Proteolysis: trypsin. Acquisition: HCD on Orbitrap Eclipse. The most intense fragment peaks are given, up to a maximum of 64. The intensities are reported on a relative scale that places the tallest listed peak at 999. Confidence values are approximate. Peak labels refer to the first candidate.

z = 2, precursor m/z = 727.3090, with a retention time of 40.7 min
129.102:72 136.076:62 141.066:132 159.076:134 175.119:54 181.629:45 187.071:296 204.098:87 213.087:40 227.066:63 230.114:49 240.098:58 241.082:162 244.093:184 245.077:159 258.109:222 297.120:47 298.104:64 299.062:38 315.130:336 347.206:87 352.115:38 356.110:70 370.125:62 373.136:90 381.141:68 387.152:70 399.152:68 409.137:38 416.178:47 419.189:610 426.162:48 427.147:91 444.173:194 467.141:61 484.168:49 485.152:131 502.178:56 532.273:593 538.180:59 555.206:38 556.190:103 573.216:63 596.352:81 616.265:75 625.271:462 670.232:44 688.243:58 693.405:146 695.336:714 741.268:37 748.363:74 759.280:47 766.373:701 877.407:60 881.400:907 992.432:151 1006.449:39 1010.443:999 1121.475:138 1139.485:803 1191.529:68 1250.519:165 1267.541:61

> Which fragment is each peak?
419.19 is y3 +RED, 532.27 is y4 +L, 695.34 is y5 +Y, 766.37 is y6 +A, 881.40 is y7 +D, 1010.44 is y8 +E, 1139.49 is y9 +E, 1267.54 is y10 +Q, 187.07 is b2 +AD, 315.13 is b3 +Q, 444.17 is b4 +E, 573.22 is b5 +E, 688.24 is b6 +D, 759.28 is b7 +A, 1191.53 is b10 +YLR, 245.08 is y2-H2O, 748.36 is y6-H2O, 992.43 is y8-H2O, 1121.48 is y9-H2O, 1250.52 is y10-NH3, 625.27 is y10-H2O++, 297.12 is b3-H2O, 298.10 is b3-NH3, 426.16 is b4-H2O, 427.15 is b4-NH3, 555.21 is b5-H2O, 556.19 is b5-NH3, 670.23 is b6-H2O, 741.27 is b7-H2O, 159.08 is a2, 416.18 is a4, 230.11 is int(QE-CO), 240.10 is int(QE-H2O), 244.09 is int(DQ), 258.11 is int(QE), 373.14 is int(DQE), 387.15 is int(QEE), 502.18 is int(DQEE), 136.08 is imm(Y)

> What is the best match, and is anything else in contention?
ADQEEDAYLRED
Est. probability: 99%

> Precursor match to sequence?
A theoretical m/z of 727.3075 puts the error at +2.0 ppm.

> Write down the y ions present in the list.
y3, y4, y5, y6, y7, y8, y9 and y10.

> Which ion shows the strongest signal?
m/z 1010.443 is y8: the last 8 residues (EDAYLRED), charge 1+.